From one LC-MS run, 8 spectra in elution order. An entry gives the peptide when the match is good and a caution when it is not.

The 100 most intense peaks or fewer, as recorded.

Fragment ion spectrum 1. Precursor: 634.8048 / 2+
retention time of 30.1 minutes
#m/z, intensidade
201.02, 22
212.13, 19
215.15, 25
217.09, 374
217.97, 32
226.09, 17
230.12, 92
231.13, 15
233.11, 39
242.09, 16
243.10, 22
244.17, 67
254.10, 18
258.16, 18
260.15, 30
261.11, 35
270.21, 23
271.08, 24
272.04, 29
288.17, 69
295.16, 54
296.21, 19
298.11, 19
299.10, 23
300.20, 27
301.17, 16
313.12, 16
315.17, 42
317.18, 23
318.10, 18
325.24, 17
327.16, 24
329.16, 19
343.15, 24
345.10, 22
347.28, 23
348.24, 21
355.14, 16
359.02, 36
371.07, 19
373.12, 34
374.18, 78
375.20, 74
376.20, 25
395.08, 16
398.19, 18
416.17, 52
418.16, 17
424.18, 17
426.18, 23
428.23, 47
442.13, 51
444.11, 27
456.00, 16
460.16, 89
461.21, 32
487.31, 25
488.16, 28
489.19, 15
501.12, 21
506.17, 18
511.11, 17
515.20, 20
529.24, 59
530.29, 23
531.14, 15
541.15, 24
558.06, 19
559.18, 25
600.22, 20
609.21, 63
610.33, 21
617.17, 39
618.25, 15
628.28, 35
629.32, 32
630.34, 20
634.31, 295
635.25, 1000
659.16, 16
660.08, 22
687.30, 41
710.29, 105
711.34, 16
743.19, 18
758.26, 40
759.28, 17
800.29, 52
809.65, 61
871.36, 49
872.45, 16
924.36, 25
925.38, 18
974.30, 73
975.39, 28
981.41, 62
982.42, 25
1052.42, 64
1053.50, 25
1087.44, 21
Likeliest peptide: TDAGDVTKGELY
Assignment confidence: 99%
Calculated monoisotopic mass: 1267.5932 Da | Bond coverage: 9 of 11 | Residues whose order the peaks leave open: T1-D2, K8-G9
What each peak is: 295.16 (y2), 424.18 (y3), 609.21 (y5), 710.29 (y6), 809.65 (y7), 924.36 (y8), 981.41 (y9), 1052.42 (y10), 217.09 (b2), 288.17 (b3), 345.10 (b4), 460.16 (b5), 559.18 (b6), 974.30 (b10), 1087.44 (b11), 270.21 (b3-H2O), 327.16 (b4-H2O), 442.13 (b5-H2O), 541.15 (b6-H2O), 260.15 (a3), 317.18 (a4), 461.21 (b5 13C), 610.33 (y5 13C), 711.34 (y6 13C), 925.38 (y8 13C), 975.39 (b10 13C), 982.42 (y9 13C), 1053.50 (y10 13C)

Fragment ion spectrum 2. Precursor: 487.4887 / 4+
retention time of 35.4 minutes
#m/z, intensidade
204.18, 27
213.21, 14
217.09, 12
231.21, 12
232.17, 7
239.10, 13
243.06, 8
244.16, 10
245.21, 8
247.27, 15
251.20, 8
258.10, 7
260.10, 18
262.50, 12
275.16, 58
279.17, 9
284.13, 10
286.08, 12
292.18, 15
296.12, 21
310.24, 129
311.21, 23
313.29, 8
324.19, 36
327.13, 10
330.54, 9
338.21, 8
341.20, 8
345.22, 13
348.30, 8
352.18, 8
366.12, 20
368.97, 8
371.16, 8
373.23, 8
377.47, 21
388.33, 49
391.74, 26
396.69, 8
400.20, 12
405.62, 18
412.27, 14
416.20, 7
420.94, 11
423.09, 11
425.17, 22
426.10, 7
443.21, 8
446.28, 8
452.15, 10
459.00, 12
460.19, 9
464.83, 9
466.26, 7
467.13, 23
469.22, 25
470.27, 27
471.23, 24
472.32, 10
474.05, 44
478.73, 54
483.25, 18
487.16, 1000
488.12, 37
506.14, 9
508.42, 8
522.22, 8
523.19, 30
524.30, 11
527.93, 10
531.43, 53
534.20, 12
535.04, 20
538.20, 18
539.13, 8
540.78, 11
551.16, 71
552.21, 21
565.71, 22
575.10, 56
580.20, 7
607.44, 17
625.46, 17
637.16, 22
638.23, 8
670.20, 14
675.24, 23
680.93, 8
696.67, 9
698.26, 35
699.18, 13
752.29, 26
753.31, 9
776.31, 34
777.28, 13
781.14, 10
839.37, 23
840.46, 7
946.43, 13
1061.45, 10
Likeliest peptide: KVC[Carbamidomethyl]YFTSN[Deamidated]GITHIDYK
Assignment confidence: 95%
Calculated monoisotopic mass: 1945.9244 Da | Bond coverage: 10 of 15 | Residues whose order the peaks leave open: K1-Y4, G9-I10, Y15-K16
What each peak is: 310.24 (y2), 425.17 (y3), 213.21 (y3++), 538.20 (y4), 675.24 (y5), 338.21 (y5++), 776.31 (y6), 946.43 (y8), 474.05 (y8++), 1061.45 (y9), 531.43 (y9++), 575.10 (y10++), 625.46 (y11++), 551.16 (b4), 698.26 (b5), 400.20 (b6++), 371.16 (b3-NH3), 534.20 (b4-NH3), 483.25 (precursor-H2O++++), 426.10 (y3 13C), 539.13 (y4 13C), 552.21 (b4 13C), 699.18 (b5 13C), 777.28 (y6 13C)

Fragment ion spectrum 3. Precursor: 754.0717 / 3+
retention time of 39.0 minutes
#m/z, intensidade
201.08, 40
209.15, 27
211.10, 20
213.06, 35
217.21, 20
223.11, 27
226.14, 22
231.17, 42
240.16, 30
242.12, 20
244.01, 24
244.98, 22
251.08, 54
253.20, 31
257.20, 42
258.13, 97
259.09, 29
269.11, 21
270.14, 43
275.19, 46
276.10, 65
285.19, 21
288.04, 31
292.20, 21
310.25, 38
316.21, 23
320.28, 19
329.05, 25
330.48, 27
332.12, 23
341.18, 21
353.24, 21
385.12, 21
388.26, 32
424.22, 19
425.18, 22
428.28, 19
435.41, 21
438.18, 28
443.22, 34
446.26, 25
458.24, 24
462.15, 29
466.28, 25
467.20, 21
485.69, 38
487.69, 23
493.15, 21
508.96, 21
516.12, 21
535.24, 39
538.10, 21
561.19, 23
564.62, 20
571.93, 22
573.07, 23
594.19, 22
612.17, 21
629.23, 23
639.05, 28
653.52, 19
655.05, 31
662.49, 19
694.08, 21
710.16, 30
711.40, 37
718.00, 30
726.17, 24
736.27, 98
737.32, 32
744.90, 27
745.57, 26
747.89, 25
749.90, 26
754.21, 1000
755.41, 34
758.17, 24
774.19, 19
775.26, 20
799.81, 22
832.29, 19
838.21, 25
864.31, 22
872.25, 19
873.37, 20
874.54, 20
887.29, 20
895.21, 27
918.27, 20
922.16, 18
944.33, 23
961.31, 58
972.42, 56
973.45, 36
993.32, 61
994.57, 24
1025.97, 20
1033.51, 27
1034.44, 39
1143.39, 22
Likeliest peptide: K[Butyryl]FPVLNTSIDDKTDEVIQK
Assignment confidence: 60%
Other candidates: KFPVLNTSIDDK[Butyryl]TDEVIQK (25%); anything else (15%)
What each peak is for the leading candidate: 275.19 (y2), 388.26 (y3), 832.29 (y7), 443.22 (b3), 257.20 (y2-H2O)

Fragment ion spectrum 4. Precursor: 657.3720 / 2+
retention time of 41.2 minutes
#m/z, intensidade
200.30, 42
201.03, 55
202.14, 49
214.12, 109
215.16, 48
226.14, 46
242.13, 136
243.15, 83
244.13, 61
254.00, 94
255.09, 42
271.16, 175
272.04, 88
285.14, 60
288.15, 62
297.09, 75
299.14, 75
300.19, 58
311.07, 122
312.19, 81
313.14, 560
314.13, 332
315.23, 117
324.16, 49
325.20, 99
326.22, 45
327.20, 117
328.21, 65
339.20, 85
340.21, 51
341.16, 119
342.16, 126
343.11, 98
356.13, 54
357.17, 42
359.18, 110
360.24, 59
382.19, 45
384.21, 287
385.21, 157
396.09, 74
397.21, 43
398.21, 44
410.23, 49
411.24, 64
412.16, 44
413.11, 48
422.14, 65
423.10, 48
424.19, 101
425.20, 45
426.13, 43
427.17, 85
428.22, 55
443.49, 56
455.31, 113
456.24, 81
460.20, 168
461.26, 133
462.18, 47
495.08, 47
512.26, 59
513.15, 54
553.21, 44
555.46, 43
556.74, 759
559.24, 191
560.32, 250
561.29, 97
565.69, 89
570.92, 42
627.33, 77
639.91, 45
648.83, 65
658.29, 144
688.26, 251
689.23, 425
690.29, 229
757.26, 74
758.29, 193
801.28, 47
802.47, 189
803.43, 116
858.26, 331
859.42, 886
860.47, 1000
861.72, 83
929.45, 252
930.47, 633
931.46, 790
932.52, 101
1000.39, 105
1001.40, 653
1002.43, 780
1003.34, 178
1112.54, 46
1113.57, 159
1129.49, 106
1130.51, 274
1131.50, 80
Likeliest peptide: no peptide assigned

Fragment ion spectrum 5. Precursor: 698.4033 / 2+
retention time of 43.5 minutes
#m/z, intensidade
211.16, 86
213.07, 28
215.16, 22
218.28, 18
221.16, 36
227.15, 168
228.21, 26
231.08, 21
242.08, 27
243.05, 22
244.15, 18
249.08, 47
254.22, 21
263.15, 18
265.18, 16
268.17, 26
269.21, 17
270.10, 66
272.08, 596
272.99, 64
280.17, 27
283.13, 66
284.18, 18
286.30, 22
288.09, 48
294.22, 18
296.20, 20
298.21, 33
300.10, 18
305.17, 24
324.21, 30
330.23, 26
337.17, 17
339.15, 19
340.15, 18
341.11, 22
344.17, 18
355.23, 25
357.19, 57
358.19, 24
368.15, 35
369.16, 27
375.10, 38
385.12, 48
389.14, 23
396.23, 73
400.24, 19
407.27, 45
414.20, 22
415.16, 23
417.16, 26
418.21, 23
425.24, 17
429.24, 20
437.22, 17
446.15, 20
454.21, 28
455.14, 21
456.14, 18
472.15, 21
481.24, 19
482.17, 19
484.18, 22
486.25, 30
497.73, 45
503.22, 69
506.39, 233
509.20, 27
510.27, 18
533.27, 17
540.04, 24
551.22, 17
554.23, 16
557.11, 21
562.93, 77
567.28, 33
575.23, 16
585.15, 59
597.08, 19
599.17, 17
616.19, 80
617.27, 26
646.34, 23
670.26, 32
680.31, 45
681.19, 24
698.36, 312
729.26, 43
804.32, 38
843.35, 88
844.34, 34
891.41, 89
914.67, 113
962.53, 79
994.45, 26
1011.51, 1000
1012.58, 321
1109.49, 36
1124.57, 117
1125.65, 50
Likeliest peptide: TAVLPANLIQAQ[Deamidated]R
Assignment confidence: 90%
Other candidates: TAVLPANLIQ[Deamidated]AQR (10%)
Calculated monoisotopic mass: 1394.7882 Da | Bond coverage: 6 of 12 | Residues whose order the peaks leave open: T1-V3, P5-A6, N7-L8, A11-R13
What each peak is for the leading candidate: 375.10 (y3), 503.22 (y4), 616.19 (y5), 843.35 (y7), 1011.51 (y9), 506.39 (y9++), 1124.57 (y10), 272.08 (b3), 385.12 (b4), 486.25 (y4-NH3), 994.45 (y9-NH3), 454.21 (a5), 617.27 (y5 13C), 844.34 (y7 13C), 1012.58 (y9 13C), 1125.65 (y10 13C)

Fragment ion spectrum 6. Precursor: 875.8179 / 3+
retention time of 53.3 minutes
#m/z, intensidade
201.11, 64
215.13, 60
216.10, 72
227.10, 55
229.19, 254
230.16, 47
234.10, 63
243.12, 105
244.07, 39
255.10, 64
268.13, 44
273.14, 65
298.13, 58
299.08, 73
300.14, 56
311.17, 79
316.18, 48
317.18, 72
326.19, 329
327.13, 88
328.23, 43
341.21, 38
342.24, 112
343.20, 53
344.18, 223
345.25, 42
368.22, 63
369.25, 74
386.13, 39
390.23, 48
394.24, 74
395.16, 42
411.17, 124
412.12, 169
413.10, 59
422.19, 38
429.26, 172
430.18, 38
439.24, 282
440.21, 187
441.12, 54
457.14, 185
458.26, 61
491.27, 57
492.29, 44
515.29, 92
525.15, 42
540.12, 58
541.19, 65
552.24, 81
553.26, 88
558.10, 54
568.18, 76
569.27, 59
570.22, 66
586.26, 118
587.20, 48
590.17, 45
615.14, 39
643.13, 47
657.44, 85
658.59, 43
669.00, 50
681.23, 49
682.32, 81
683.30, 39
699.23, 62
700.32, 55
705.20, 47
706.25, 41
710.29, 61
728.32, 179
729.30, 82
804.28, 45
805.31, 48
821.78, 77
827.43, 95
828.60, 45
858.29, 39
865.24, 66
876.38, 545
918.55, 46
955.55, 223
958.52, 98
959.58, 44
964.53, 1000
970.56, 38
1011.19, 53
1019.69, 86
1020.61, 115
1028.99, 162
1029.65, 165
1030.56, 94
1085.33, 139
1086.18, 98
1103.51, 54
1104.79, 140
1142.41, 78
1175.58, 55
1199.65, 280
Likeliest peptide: AGNTIIEPTSGNTGIGLAMVAAAK[Butyryl]GLK
Assignment confidence: 85%
Other candidates: anything else (15%)
Calculated monoisotopic mass: 2624.4207 Da | Bond coverage: 12 of 26 | Residues whose order the peaks leave open: A1-T4, P8-I15, G16-L17, G25-K27
What each peak is: 317.18 (y3), 515.29 (y4), 586.26 (y5), 728.32 (y7), 827.43 (y8), 958.52 (y9), 1029.65 (y10), 1199.65 (y12), 964.53 (y20++), 1028.99 (y21++), 1085.33 (y22++), 344.18 (b4), 457.14 (b5), 229.19 (b5++), 570.22 (b6), 699.23 (b7), 1020.61 (b22++), 326.19 (b4-H2O), 439.24 (b5-H2O), 552.24 (b6-H2O), 553.26 (b6-NH3), 682.32 (b7-NH3), 215.13 (a3), 429.26 (a5), 243.12 (b3 or y2-NH3), 657.44 (y6 or b14++), 458.26 (b5 13C), 587.20 (y5 13C), 683.30 (b7-NH3 13C), 729.30 (y7 13C), 828.60 (y8 13C), 959.58 (y9 13C), 1030.56 (y10 13C)

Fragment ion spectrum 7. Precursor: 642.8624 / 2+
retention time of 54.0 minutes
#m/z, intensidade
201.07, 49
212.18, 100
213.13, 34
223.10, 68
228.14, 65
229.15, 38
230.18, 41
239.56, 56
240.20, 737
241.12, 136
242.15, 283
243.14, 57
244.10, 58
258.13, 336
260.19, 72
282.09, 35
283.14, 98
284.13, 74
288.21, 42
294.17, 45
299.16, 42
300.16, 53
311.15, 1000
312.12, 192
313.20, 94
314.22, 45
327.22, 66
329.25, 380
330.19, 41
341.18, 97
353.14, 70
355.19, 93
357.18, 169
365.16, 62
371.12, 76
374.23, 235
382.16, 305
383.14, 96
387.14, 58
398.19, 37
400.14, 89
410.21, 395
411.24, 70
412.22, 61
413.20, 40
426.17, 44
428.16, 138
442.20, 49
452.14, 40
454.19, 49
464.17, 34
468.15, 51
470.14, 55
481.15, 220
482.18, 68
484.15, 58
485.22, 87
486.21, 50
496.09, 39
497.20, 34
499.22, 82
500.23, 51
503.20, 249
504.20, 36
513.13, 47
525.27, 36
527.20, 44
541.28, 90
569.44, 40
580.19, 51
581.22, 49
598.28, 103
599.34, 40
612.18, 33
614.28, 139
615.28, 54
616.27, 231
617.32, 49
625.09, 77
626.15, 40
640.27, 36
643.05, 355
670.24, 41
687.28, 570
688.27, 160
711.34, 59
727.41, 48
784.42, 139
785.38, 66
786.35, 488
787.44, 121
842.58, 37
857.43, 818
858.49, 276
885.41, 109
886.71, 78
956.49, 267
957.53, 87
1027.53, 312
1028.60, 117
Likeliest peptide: EQAVAVAIENLK
Assignment confidence: 99%
Calculated monoisotopic mass: 1283.7085 Da | Bond coverage: 9 of 11 | Residues whose order the peaks leave open: E1-Q2, L11-K12
What each peak is: 260.19 (y2), 374.23 (y3), 503.20 (y4), 616.27 (y5), 687.28 (y6), 786.35 (y7), 857.43 (y8), 956.49 (y9), 1027.53 (y10), 258.13 (b2), 329.25 (b3), 428.16 (b4), 499.22 (b5), 598.28 (b6), 242.15 (y2-H2O), 357.18 (y3-NH3), 485.22 (y4-H2O), 311.15 (b3-H2O), 410.21 (b4-H2O), 481.15 (b5-H2O), 580.19 (b6-H2O), 400.14 (a4), 504.20 (y4 13C), 617.32 (y5 13C), 688.27 (y6 13C), 787.44 (y7 13C), 858.49 (y8 13C), 957.53 (y9 13C), 1028.60 (y10 13C)

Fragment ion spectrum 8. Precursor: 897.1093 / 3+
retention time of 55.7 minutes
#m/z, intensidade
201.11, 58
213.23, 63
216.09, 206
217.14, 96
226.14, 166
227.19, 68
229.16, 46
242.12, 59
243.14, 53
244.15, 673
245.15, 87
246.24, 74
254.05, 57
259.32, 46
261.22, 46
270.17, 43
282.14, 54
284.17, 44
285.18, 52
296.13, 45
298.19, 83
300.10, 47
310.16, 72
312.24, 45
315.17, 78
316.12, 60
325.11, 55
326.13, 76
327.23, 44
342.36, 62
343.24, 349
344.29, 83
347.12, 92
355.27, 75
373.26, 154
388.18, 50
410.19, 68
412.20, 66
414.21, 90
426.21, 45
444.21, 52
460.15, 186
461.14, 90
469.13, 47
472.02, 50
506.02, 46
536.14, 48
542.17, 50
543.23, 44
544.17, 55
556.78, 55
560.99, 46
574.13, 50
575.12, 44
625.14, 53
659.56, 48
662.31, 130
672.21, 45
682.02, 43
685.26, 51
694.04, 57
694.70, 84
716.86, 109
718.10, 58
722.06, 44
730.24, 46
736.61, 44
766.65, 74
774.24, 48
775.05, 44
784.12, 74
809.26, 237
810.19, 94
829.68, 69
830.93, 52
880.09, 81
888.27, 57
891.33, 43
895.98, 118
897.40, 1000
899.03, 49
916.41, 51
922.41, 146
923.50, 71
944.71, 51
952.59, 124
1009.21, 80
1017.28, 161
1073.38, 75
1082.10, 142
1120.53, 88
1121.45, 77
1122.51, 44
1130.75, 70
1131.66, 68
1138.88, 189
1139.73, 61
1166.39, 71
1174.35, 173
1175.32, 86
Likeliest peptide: NEVANEENNQDALQK[Butyryl]LFSDIATR
Assignment confidence: 60%
Other candidates: anything else (40%)
What each peak is: 347.12 (y3), 460.15 (y4), 662.31 (y6), 809.26 (y7), 922.41 (y8), 1120.53 (y9), 716.86 (y12++), 952.59 (y16++), 1017.28 (y17++), 1138.88 (y19++), 1174.35 (y20++), 244.15 (b2), 343.24 (b3), 414.21 (b4), 325.11 (b3-H2O), 326.13 (b3-NH3), 216.09 (a2), 315.17 (a3), 810.19 (y7 13C), 923.50 (y8 13C), 1121.45 (y9 13C)

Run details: Organism(s): Bacillus subtilis subsp. subtilis NCIB 3610 = ATCC 6051 = DSM 10. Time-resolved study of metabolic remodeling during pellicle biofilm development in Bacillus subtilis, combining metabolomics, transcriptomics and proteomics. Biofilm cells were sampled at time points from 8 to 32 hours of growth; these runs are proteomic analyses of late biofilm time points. The sample: strain: NCIB 3610; material: pellicle biofilm cells; time: 28 h. Digestion of the proteins employed trypsin. Fragment ions were generated by HCD. Low-resolution MS/MS; allow 0.5 m/z on fragment masses.